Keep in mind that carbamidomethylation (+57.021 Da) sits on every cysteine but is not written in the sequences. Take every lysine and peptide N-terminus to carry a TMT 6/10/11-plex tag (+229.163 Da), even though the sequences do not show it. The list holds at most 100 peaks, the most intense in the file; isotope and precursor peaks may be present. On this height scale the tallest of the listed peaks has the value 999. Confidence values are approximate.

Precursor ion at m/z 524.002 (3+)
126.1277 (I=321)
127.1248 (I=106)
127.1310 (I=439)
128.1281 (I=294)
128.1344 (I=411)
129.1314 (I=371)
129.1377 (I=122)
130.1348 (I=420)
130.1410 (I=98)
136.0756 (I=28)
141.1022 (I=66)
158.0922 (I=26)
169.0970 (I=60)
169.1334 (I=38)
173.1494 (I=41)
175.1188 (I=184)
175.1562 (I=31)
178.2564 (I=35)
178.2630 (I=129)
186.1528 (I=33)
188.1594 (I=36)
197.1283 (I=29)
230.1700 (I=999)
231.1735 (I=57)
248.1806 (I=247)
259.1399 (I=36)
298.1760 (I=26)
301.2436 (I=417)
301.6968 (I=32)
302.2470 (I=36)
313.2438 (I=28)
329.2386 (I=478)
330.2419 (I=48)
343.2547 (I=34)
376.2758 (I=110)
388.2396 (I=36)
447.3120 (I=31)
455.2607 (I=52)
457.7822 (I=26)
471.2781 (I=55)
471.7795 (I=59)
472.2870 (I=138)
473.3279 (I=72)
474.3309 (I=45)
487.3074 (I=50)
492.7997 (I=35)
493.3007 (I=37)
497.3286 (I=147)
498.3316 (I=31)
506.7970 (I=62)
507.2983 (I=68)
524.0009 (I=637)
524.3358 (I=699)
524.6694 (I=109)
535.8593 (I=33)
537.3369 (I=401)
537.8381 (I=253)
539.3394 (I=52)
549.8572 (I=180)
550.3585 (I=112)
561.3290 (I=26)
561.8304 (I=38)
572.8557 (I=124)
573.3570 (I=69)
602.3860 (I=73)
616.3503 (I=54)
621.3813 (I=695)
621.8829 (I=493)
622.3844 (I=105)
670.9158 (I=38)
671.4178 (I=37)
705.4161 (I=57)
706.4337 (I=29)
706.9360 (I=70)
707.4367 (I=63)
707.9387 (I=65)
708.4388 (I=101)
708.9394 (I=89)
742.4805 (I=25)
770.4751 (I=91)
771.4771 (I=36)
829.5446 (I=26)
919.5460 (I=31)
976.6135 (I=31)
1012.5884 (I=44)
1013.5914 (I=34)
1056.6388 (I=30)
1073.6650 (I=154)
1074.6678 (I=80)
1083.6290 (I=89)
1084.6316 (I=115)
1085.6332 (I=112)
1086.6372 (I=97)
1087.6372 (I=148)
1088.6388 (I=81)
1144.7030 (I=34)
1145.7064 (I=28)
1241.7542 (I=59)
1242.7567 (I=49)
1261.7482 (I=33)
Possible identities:
  VPAPFKPVTR, probability 0.99
PTMs: only the fixed ones; Calculated monoisotopic mass: 1568.9808 Da
Ions assigned:
126.1277  reporter
127.1248  reporter
127.1310  reporter
128.1281  reporter
128.1344  reporter
129.1314  reporter
129.1377  reporter
130.1348  reporter
130.1410  reporter
141.1022  int PA-CO
158.0922  y1-NH3
169.0970  int PA
169.1334  int PV-CO
175.1188  y1
197.1283  int PV
230.1700  cleaved tag
231.1735  cleaved tag isotope
259.1399  y2-NH3
298.1760  int PVT
301.2436  a1
302.2470  a1 isotope
329.2386  b1
330.2419  b1 isotope
455.2607  y4-NH3
472.2870  y4
497.3286  b3
498.3316  b3 isotope
524.0009  precursor 3+
524.3358  precursor 3+ isotope
524.6694  precursor 3+ 2nd isotope
537.3369  y7 2+
537.8381  y7 2+ isotope
549.8572  b6 2+
550.3585  b6 2+ isotope
572.8557  y8 2+
573.3570  y8 2+ isotope
602.3860  int PFK
621.3813  y9 2+
621.8829  y9 2+ isotope
622.3844  y9 2+ 2nd isotope
770.4751  int PAPFK
771.4771  int PAPFK isotope
829.5446  y5
976.6135  y6
1056.6388  y7-NH3
1073.6650  y7
1074.6678  y7 isotope
1144.7030  y8
1145.7064  y8 isotope
1241.7542  y9
1242.7567  y9 isotope

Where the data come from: Taxonomy: Cricetulus griseus. Recorded for this sample: tmt channels: CHO-K1-IgG cells, CHL-YN-IgG cells, lung tissue (triplicates); fraction: 23. The protein sample was treated with trypsin for digestion. Instrument and fragmentation method: Orbitrap Fusion Lumos, HCD.